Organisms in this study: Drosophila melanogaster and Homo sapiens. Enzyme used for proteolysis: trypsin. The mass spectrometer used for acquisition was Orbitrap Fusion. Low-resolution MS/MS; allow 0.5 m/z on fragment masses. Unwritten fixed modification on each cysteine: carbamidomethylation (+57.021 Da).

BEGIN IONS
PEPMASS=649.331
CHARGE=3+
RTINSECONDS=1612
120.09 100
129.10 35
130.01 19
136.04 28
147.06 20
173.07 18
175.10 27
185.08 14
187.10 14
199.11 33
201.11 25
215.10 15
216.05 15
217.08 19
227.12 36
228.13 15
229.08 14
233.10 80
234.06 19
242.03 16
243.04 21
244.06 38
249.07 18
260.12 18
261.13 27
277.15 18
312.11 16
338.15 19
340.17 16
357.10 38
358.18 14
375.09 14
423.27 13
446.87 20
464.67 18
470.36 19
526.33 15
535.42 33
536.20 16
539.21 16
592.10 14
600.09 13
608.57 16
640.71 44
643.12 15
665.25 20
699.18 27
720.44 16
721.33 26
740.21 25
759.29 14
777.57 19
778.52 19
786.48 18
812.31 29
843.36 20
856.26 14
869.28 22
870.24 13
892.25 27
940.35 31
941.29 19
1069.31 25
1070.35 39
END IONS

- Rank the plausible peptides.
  {"FINEILFEAESNNLHR": 0.99}

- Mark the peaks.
  175.10 (y1); 312.11 (y2); 539.21 (y4); 740.21 (y6); 869.28 (y7); 940.35 (y8); 1069.31 (y9); 535.42 (y9²⁺); 608.57 (y10²⁺); 665.25 (y11²⁺); 786.48 (y13²⁺); 843.36 (y14²⁺); 261.13 (b2); 375.09 (b3); 243.04 (b2-H2O); 233.10 (a2); 357.10 (y9³⁺ or b3-H2O); 120.09 (Imm-F); 870.24 (y7 13C); 941.29 (y8 13C)

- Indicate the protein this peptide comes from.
  GM10231p (Dmel\CG8281, Q9VSB8, Drosophila melanogaster), residues 265 to 280.

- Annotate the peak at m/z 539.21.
  It is y4 at m/z 539.21: the last 4 residues (NLHR), charge 1+.